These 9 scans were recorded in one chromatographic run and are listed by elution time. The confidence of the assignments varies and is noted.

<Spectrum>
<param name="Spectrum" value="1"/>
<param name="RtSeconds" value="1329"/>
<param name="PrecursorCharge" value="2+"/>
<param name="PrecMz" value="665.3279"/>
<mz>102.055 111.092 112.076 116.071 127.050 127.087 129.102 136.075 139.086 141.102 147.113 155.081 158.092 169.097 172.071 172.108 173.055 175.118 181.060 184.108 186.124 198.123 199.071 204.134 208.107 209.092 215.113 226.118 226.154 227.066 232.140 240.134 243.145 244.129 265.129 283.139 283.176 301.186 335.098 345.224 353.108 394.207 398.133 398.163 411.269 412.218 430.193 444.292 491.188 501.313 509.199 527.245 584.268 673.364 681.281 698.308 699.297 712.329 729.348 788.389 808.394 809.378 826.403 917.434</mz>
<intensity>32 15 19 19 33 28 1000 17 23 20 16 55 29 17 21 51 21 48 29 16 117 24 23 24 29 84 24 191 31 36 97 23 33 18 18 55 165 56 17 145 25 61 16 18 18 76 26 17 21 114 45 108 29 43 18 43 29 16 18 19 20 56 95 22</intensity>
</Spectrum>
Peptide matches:
#1 KNFNPGNYFTK (high)
Matched intensity: 40%
Matched peaks: 147.113: y(1) | 729.348: y(6) | 826.403: y(7) | 243.145: b(2) | 129.102: y(1)-H2O | 712.329: y(6)-NH3 | 808.394: y(7)-H2O | 809.378: y(7)-NH3 | 226.118: b(2)-NH3 | 917.434: b(8)-H2O | 136.075: imm. Y

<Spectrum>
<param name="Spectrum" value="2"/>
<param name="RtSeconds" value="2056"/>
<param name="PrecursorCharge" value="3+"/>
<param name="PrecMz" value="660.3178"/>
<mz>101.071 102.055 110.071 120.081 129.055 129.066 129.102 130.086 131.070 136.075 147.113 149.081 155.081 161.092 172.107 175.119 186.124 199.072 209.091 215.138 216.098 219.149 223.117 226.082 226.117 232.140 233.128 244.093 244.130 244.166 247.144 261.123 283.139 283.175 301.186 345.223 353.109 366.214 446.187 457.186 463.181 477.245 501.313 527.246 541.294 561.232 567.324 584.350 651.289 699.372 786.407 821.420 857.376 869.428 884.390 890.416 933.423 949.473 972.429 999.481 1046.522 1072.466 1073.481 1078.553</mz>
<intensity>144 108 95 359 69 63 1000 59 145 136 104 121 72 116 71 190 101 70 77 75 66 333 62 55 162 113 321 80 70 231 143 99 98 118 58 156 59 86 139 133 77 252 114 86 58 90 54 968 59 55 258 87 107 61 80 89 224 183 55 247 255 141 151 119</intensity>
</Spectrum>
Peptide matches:
#1 M[Oxidation]TAHPPPGQPYSDPALQR (high)
Matched intensity: 34%
Species: Mus musculus
Matched peaks: 175.119: y(1) | 584.350: y(5) | 699.372: y(6) | 786.407: y(7) | 949.473: y(8) | 1046.522: y(9) | 457.186: b(4) | 651.289: b(6) | 933.423: b(9) | 567.324: y(5)-NH3 | 869.428: b(9)-CH4SO | 283.139: internal PGQ | 463.181: internal PYSD | 477.245: internal PPPGQ | 101.071: imm. Q | 110.071: imm. H | 136.075: imm. Y

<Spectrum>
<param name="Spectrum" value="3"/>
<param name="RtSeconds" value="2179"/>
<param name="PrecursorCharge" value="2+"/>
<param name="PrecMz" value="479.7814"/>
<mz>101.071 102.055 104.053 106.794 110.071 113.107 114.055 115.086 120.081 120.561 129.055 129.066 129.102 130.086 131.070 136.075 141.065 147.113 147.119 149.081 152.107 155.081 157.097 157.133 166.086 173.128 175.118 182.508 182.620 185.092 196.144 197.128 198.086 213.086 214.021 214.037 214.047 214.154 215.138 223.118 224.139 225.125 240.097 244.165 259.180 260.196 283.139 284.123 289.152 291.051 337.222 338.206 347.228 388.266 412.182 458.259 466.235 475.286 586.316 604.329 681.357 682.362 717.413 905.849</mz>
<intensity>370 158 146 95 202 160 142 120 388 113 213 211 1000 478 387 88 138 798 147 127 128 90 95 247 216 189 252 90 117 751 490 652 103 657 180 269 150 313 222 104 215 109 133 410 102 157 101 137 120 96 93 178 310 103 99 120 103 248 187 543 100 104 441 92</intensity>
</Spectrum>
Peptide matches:
#1 QLLEQSLK (very high)
Matched intensity: 39%
Species: Mus musculus
Matched peaks: 147.113: y(1) | 260.196: y(2) | 347.228: y(3) | 475.286: y(4) | 604.329: y(5) | 717.413: y(6) | 129.102: y(1)-H2O | 130.086: y(1)-NH3 | 458.259: y(4)-NH3 | 586.316: y(5)-H2O | 224.139: b(2)-H2O | 225.125: b(2)-NH3 | 337.222: b(3)-H2O | 338.206: b(3)-NH3 | 681.357: b(6)-H2O | 101.071: a(1) | 214.154: a(2) | 102.055: imm. E

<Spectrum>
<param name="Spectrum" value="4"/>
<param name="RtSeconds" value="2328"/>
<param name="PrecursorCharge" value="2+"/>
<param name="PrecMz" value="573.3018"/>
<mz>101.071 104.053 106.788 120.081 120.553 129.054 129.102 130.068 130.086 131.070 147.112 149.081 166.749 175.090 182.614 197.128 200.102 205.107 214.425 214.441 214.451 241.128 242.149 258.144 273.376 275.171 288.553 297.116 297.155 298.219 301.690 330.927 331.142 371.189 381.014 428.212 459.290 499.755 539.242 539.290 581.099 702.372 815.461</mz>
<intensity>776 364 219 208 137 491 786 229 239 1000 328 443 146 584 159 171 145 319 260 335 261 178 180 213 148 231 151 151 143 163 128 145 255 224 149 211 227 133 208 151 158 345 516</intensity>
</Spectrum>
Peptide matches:
#1 MAQLENALQK (very high)
Matched intensity: 44%
Species: Mus musculus
Matched peaks: 147.112: y(1) | 275.171: y(2) | 459.290: y(4) | 702.372: y(6) | 815.461: y(7) | 331.142: b(3) | 129.102: y(1)-H2O | 130.086: y(1)-NH3 | 258.144: y(2)-NH3 | 175.090: a(2) | 371.189: internal QLE | 428.212: internal LENA | 101.071: imm. Q | 104.053: imm. M

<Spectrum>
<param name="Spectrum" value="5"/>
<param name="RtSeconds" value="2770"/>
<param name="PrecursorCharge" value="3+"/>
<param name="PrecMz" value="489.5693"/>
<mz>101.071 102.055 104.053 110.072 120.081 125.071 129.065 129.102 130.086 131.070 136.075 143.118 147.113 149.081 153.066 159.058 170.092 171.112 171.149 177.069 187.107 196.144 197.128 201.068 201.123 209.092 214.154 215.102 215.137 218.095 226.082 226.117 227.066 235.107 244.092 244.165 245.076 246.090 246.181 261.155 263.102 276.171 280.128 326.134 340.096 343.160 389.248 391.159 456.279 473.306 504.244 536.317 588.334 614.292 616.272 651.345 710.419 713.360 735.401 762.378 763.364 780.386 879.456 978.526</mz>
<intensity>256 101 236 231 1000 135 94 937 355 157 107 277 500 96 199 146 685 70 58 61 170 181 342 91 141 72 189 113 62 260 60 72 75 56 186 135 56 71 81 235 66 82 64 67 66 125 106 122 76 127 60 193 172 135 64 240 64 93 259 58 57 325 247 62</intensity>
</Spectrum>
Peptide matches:
#1 NMQDVVEDFKNK (very high)
Matched intensity: 48%
Species: Mus musculus
Matched peaks: 147.113: y(1) | 261.155: y(2) | 389.248: y(3) | 536.317: y(4) | 651.345: y(5) | 780.386: y(6) | 879.456: y(7) | 978.526: y(8) | 246.090: b(2) | 129.102: y(1)-H2O | 130.086: y(1)-NH3 | 762.378: y(6)-H2O | 763.364: y(6)-NH3 | 218.095: a(2) | 343.160: internal QDV | 101.071: imm. Q | 102.055: imm. E | 104.053: imm. M | 120.081: imm. F

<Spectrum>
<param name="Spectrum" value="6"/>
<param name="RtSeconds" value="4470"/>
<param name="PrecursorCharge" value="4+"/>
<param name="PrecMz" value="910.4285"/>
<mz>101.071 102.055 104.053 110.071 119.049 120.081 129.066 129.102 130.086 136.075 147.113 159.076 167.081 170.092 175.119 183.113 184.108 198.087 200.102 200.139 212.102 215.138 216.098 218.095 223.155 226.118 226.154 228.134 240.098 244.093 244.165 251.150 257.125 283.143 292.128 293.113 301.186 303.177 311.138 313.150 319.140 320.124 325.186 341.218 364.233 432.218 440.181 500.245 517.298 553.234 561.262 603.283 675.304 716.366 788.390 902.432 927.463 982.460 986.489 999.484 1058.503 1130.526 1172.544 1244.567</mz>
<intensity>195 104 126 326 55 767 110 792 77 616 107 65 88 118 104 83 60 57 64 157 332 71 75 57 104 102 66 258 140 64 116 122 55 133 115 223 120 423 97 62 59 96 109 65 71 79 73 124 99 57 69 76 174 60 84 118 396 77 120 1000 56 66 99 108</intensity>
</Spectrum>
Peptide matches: no confident match

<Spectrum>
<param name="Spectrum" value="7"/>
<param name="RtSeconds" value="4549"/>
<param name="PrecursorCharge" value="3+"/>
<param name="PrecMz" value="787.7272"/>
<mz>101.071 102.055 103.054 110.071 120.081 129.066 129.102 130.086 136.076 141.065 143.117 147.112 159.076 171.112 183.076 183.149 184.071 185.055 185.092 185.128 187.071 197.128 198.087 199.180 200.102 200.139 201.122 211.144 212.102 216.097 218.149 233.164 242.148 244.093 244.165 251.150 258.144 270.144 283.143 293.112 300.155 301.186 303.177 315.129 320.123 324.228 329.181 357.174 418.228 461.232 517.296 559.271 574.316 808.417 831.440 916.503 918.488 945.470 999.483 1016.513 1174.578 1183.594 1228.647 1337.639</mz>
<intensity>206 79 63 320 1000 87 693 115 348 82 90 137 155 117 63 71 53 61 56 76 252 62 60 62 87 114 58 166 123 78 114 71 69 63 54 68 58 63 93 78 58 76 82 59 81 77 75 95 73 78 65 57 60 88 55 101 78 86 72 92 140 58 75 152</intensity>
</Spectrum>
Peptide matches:
#1 DALGAGSEPLLYSAAHSFLGGAEK (high)
Matched intensity: 70%
Species: Mus musculus
Matched peaks: 147.112: y(1) | 461.232: y(5) | 574.316: y(6) | 808.417: y(8) | 945.470: y(9) | 1016.513: y(10) | 1174.578: y(12) | 1337.639: y(13) | 187.071: b(2) | 300.155: b(3) | 357.174: b(4) | 129.102: y(1)-H2O | 130.086: y(1)-NH3 | 258.144: y(2)-H2O | 329.181: y(3)-H2O | 999.483: y(10)-NH3 | 159.076: a(2) | 101.071: internal GA-CO | 129.066: internal GA | 143.117: internal LG-CO | 171.112: internal LG | 183.149: internal PL-CO | 185.128: internal AL | 198.087: internal AGS-H2O | 211.144: internal PL | 216.097: internal AGS | 242.148: internal ALG | 315.129: internal GGAE | 324.228: internal PLL | 102.055: imm. E | 110.071: imm. H | 120.081: imm. F | 136.076: imm. Y

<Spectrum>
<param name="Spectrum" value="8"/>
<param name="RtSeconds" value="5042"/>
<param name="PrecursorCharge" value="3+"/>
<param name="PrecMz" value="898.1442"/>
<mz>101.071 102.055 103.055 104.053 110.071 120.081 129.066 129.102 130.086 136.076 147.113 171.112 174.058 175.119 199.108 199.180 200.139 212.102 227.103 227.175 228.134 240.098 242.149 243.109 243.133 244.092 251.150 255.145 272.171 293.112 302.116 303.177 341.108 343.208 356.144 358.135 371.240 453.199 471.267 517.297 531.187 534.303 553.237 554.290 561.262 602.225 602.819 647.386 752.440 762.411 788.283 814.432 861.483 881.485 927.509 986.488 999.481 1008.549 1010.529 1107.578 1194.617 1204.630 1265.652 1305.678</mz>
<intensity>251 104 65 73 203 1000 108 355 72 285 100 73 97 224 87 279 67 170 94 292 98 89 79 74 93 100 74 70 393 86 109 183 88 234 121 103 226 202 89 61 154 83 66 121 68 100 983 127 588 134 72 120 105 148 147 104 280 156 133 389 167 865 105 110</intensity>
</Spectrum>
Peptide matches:
#1 LLVGSTDQLLEAFTPPEEPALQPAR (high)
#2 LLVGSTDQLLEAFTPPEEPALQAPR (very low)
These differ by one swap of neighbours.
Matched intensity: 58%
Species: Mus musculus
Matched peaks for the first candidate: 175.119: y(1) | 343.208: y(3) | 471.267: y(4) | 752.440: y(7) | 881.485: y(8) | 1010.529: y(9) | 1107.578: y(10) | 554.290: y(10)^2 | 1204.630: y(11) | 602.819: y(11)^2 | 1305.678: y(12) | 227.175: b(2) | 814.432: b(8) | 927.509: b(9) | 199.180: a(2) | 171.112: internal TP-CO | 199.108: internal TP | 227.103: internal PE | 242.149: internal QL | 243.133: internal LE | 244.092: internal DQ | 356.144: internal PEE | 453.199: internal PPEE | 101.071: imm. Q | 102.055: imm. E | 120.081: imm. F

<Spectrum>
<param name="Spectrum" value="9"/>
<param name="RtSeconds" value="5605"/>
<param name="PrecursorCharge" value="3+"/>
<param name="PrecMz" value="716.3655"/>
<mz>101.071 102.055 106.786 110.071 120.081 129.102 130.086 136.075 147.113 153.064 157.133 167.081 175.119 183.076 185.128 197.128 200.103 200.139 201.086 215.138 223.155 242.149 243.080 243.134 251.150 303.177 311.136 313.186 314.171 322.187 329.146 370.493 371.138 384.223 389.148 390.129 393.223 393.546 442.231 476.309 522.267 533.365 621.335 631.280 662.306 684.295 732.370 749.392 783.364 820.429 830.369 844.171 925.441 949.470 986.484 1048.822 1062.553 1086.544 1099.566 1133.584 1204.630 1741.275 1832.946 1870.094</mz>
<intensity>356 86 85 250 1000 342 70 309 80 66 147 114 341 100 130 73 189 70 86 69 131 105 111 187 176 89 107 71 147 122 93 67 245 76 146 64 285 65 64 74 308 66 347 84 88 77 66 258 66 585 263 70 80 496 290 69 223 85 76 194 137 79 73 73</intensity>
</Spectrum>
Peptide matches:
#1 EMQLEAQIAALEAQVEAFR (very high)
Matched intensity: 70%
Species: Mus musculus
Matched peaks: 175.119: y(1) | 322.187: y(2) | 393.223: y(3) | 522.267: y(4) | 621.335: y(5) | 749.392: y(6) | 820.429: y(7) | 949.470: y(8) | 1062.553: y(9) | 1133.584: y(10) | 1204.630: y(11) | 389.148: b(3) | 631.280: b(5) | 830.369: b(7) | 732.370: y(6)-NH3 | 243.080: b(2)-H2O | 371.138: b(3)-H2O | 684.295: b(6)-H2O | 925.441: b(8)-H2O | 102.055: a(1) | 157.133: internal IA-CO | 183.076: internal EA-H2O | 185.128: internal IA | 200.103: internal AQ | 201.086: internal EA | 215.138: internal LE-CO | 242.149: internal QL | 243.134: internal LE | 311.136: internal EAQ-H2O | 313.186: internal AQI | 314.171: internal LEA | 329.146: internal EAQ | 384.223: internal AQIA | 442.231: internal QLEA | 101.071: imm. Q | 120.081: imm. F

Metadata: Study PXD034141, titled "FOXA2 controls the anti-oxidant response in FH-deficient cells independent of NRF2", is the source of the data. The sample originates from Mus musculus. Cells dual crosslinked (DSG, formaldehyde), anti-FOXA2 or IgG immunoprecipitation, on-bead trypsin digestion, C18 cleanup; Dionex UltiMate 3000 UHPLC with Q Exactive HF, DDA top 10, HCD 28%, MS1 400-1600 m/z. Digestion protease: trypsin. The fragmentation method was HCD, and the measurements were made on Q Exactive HF.